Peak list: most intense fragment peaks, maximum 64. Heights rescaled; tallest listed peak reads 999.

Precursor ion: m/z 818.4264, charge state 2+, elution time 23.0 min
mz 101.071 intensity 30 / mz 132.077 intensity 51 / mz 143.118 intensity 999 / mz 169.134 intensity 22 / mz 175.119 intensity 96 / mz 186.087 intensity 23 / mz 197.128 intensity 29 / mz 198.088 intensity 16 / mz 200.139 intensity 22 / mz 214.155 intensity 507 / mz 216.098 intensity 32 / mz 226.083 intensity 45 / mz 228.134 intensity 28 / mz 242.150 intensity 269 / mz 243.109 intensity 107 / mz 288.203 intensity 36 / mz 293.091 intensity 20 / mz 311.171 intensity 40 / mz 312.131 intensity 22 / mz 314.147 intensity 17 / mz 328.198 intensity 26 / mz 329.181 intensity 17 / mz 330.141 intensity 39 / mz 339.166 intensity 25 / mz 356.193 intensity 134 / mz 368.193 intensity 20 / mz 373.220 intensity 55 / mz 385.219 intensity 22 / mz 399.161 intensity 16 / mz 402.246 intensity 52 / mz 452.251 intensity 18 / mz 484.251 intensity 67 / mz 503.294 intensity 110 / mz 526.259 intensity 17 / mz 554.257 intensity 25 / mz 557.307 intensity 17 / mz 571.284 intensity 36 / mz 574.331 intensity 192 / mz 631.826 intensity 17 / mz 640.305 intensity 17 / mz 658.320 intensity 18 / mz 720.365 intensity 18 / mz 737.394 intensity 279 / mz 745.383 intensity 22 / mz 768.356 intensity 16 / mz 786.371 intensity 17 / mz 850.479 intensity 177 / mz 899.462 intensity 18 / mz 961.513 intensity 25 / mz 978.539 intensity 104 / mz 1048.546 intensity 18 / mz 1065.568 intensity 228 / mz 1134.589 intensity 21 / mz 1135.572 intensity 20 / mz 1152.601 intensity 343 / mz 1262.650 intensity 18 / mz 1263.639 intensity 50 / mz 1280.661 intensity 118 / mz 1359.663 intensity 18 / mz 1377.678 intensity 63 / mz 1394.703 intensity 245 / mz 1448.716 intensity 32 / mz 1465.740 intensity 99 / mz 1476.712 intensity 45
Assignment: [Carbamidomethyl]-LANQSSQLYATNLR 85%; alternatively something unlisted 15%
Mass error: +0.4 ppm
Explained intensity: 93%
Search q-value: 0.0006
Measured neutral mass: 1634.838 Da
Peak identities: 175.119 is y1, 288.203 is y2, 402.246 is y3, 503.294 is y4, 574.331 is y5, 737.394 is y6, 850.479 is y7, 978.539 is y8, 1065.568 is y9, 1152.601 is y10, 1280.661 is y11, 1394.703 is y12, 1465.740 is y13, 242.150 is b2, 356.193 is b3, 484.251 is b4, 571.284 is b5, 658.320 is b6, 786.371 is b7, 899.462 is b8, 385.219 is y3-NH3, 557.307 is y5-NH3, 720.365 is y6-NH3, 961.513 is y8-NH3, 1048.546 is y9-NH3, 1134.589 is y10-H2O, 1135.572 is y10-NH3, 1262.650 is y11-H2O, 1263.639 is y11-NH3, 631.826 is y11-H2O++, 1377.678 is y12-NH3, 1448.716 is y13-NH3, 339.166 is b3-NH3, 554.257 is b5-NH3, 640.305 is b6-H2O, 143.118 is a1, 214.155 is a2, 328.198 is a3, 186.087 is internal-AN, 198.088 is internal-QS-H2O, 200.139 is internal-NL-CO, 216.098 is internal-QS, 228.134 is internal-NL, 243.109 is internal-NQ, 311.171 is internal-SQL-H2O, 312.131 is internal-NQS-H2O, 314.147 is internal-ANQ, 329.181 is internal-SQL, 330.141 is internal-NQS, 101.071 is immonium Q

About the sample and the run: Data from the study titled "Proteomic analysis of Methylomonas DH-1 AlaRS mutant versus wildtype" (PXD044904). The sample was obtained from Methylomonas sp. Conditions of this sample: strain: DH-1; material: cells; medium: nitrate mineral salts medium with 20% methane. Enzyme: trypsin. Mass spectrometer Q Exactive Plus, fragmentation HCD.